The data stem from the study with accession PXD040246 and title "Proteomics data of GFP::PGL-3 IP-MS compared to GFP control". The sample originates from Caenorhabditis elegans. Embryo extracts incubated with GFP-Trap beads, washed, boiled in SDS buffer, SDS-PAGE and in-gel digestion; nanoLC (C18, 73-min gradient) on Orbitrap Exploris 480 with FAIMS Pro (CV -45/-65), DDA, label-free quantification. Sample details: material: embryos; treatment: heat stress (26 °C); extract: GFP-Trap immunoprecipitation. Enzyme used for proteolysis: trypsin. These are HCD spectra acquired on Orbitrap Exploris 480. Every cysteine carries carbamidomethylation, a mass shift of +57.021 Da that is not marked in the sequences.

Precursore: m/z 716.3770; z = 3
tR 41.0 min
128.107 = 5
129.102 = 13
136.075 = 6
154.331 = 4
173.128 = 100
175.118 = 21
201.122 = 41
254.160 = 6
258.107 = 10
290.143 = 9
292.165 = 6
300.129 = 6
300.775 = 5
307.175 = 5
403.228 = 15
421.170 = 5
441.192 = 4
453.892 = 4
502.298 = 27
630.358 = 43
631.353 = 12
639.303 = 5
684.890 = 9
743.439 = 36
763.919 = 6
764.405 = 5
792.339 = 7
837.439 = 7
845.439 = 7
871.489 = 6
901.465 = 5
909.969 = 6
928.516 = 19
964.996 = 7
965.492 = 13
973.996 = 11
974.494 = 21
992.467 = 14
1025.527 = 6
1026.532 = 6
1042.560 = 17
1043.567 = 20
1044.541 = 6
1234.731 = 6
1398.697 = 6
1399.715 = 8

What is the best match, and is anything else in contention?
TVEQYKNELNGQLQVLDR [0.99]

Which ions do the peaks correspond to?
173.13 -> a2, 630.36 -> y5, 201.12 -> b2, 743.44 -> y6, 502.30 -> y4, 175.12 -> y1, 974.49 -> y16(2+) iso1, 1043.57 -> y9 iso1, 928.52 -> y8, 1042.56 -> y9, 403.23 -> y3, 992.47 -> b8, 965.49 -> y16-NH3(2+), 974.00 -> y16(2+), 258.11 -> internal-EQ, 290.14 -> y2, 965.00 -> y16-H2O(2+), 845.44 -> y14(2+), 763.92 -> y13(2+), 871.49 -> y7, 292.17 -> internal-YK, 300.13 -> internal-NGQ, 1026.53 -> y9-NH3 iso1, 136.08 -> imm(Y), 1025.53 -> y9-NH3, 421.17 -> internal-EQY, 441.19 -> b4-NH3

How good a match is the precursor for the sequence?
Since the calculated m/z is 716.3746, the error works out to +3.4 ppm.